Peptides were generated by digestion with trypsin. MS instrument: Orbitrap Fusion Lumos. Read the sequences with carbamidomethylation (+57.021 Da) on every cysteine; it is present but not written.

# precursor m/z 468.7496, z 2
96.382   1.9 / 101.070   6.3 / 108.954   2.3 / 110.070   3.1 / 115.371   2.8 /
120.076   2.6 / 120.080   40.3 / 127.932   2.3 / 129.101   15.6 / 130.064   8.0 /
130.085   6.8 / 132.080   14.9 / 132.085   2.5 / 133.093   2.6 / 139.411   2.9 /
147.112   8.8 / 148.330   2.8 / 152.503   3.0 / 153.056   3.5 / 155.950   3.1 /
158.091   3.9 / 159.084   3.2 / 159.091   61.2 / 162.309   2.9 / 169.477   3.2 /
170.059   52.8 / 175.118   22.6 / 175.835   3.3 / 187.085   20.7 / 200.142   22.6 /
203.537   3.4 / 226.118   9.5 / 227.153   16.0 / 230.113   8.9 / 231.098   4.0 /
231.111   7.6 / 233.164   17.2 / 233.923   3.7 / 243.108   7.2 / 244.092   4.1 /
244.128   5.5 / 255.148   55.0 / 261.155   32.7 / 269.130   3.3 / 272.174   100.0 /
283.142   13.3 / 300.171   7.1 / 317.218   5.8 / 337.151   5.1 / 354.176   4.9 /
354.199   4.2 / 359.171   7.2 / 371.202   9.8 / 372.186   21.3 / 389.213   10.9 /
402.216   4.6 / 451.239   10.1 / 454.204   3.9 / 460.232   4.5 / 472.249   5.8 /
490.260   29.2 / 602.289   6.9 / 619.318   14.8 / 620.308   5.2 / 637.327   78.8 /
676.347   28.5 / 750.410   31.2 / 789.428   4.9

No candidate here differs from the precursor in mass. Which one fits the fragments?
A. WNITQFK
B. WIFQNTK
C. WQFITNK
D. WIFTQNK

The peptide is WIFTQNK (D). Counting the matched b and y ions gives 2 for A, 5 for B, 4 for C and 8 for D.

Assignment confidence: very high
Ions assigned:
- a2, 272.174
- y5, 637.327
- W immonium, 159.091
- F immonium, 120.080
- y2, 261.155
- y6, 750.410
- y4, 490.260
- b5, 676.347
- y3-NH3, 372.186
- y1-H2O, 129.101
- y5-H2O, 619.318
- y3, 389.213
- y3-H2O, 371.202
- internal TQ, 230.113
- y1, 147.112
- internal QN, 243.108
- b2, 300.171
- y1-NH3, 130.085
- Q immonium, 101.070
- y4-H2O, 472.249
- y2-NH3, 244.128
- precursor-NH3 2+, 460.232